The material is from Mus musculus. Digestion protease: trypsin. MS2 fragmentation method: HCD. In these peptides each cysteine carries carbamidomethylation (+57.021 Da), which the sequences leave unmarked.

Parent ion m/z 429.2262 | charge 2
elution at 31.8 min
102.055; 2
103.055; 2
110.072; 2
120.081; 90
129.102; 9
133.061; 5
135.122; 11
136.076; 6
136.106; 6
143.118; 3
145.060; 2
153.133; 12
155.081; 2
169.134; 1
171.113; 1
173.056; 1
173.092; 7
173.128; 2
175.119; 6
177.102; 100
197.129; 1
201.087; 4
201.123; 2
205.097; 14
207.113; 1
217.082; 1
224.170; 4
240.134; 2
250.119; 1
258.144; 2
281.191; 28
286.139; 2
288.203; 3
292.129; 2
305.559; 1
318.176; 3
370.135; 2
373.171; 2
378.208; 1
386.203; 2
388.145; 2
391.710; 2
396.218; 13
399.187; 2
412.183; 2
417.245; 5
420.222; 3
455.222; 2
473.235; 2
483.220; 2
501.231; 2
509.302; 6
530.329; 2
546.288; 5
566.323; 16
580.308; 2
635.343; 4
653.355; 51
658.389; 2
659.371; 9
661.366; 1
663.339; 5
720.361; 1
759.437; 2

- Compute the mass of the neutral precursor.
  By the relation M = (m/z − 1.00728) × 2, M is 856.438 Da.

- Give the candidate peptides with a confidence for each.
  GFSGLDGAK[Label:13C(6)]
Probability correct: 0.99
Competing matches: none

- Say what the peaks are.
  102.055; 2 [unknown]
103.055; 2 [unknown]
110.072; 2 [unknown]
120.081; 90 [Imm-F]
129.102; 9 [unknown]
133.061; 5 [unknown]
135.122; 11 [y1-H2O+]
136.076; 6 [unknown]
136.106; 6 [y1-NH3+]
143.118; 3 [internal-GL-CO]
145.060; 2 [internal-SG]
153.133; 12 [y1+]
155.081; 2 [unknown]
169.134; 1 [unknown]
171.113; 1 [internal-GL]
173.056; 1 [internal-DG]
173.092; 7 [unknown]
173.128; 2 [unknown]
175.119; 6 [unknown]
177.102; 100 [a2+]
197.129; 1 [unknown]
201.087; 4 [unknown]
201.123; 2 [unknown]
205.097; 14 [b2+]
207.113; 1 [unknown]
217.082; 1 [unknown]
224.170; 4 [y2+]
240.134; 2 [internal-SGL-H2O]
250.119; 1 [unknown]
258.144; 2 [internal-SGL]
281.191; 28 [y3+]
286.139; 2 [internal-GLD]
288.203; 3 [unknown]
292.129; 2 [b3+]
305.559; 1 [unknown]
318.176; 3 [y7-H2O++]
370.135; 2 [unknown]
373.171; 2 [internal-SGLD]
378.208; 1 [y4-H2O+]
386.203; 2 [unknown]
388.145; 2 [unknown]
391.710; 2 [y8-H2O++]
396.218; 13 [y4+]
399.187; 2 [unknown]
412.183; 2 [unknown]
417.245; 5 [unknown]
420.222; 3 [precursor-H2O++]
455.222; 2 [unknown]
473.235; 2 [unknown]
483.220; 2 [unknown]
501.231; 2 [unknown]
509.302; 6 [y5+]
530.329; 2 [unknown]
546.288; 5 [unknown]
566.323; 16 [y6+]
580.308; 2 [unknown]
635.343; 4 [y7-H2O+]
653.355; 51 [y7+]
658.389; 2 [unknown]
659.371; 9 [unknown]
661.366; 1 [unknown]
663.339; 5 [unknown]
720.361; 1 [unknown]
759.437; 2 [unknown]

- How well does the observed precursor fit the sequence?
  That is an error of -0.9 ppm, since the calculated m/z is 429.2266.

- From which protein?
  Collagen alpha-1(I) chain (Col1a1, P11087), residues 258 to 266.

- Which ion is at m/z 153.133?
  That's y1+ at m/z 153.133, in other words the last residue (K), charge 1+.

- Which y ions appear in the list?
  y1, y2, y3, y4, y5, y6 and y7.